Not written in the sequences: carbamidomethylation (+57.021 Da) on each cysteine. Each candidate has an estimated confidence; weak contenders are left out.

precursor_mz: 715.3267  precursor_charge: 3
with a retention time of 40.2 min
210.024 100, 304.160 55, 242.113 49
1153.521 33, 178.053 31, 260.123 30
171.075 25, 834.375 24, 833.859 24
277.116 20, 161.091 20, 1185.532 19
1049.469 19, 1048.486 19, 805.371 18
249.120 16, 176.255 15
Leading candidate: TSAAFGGGFYHTGDVASVDER [90%]
Calculated monoisotopic mass: 2142.9607 Da
Precursor error: -1.1 ppm
Matched intensity: 45%
Source protein: Acetyl-CoA synthetase (RAM_25435, A0A9R0NZN5)
Position in protein: 415-435
Neutral mass: 2142.958 Da
Stretches of unproven order: T1-A3, A4-G6, G7-Y10, T12-D19, E20-R21
Identified fragments:
210.024 100 "unassigned", 304.160 55 "y2", 242.113 49 "b3-H2O"
1153.521 33 "unassigned", 178.053 31 "unassigned", 260.123 30 "b3"
171.075 25 "b2-H2O", 834.375 24 "unassigned", 833.859 24 "unassigned"
277.116 20 "unassigned", 161.091 20 "a2", 1185.532 19 "y11"
1049.469 19 "unassigned", 1048.486 19 "y10", 805.371 18 "y15(2+)"
249.120 16 "unassigned", 176.255 15 "unassigned"

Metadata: Taxon: Amycolatopsis mediterranei S699. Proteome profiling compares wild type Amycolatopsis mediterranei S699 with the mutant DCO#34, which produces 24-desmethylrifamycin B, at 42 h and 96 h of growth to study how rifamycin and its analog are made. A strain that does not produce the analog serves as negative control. The sample: material: cells. Protein digestion was performed with trypsin. Acquisition instrument: Q Exactive.